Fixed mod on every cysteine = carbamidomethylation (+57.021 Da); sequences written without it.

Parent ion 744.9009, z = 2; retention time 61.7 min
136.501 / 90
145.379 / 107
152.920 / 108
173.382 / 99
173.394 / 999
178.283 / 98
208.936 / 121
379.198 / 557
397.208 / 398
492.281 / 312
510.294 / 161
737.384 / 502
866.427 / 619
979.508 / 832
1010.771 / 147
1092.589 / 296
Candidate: [Gln->pyro-Glu]-QIATILEGFEASVK
Probability correct: 90%
Modifications: cyclisation to pyroglutamate on the N-terminus
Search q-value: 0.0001
Measured neutral mass: 1487.787 Da
Ion assignments: 379.20 -> b4-H2O, 397.21 -> b4, 492.28 -> b5-H2O, 510.29 -> b5, 737.38 -> y7, 866.43 -> y8, 979.51 -> y9, 1092.59 -> y10

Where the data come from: Sample organism: Ferrimicrobium acidiphilum DSM 19497. Sample details: run type: fraction series; strain: DSM 19497; material: cells; fraction: basic reverse phase fraction 12. Digested with trypsin. Tandem mass spectra were obtained on Orbitrap Fusion by means of HCD fragmentation.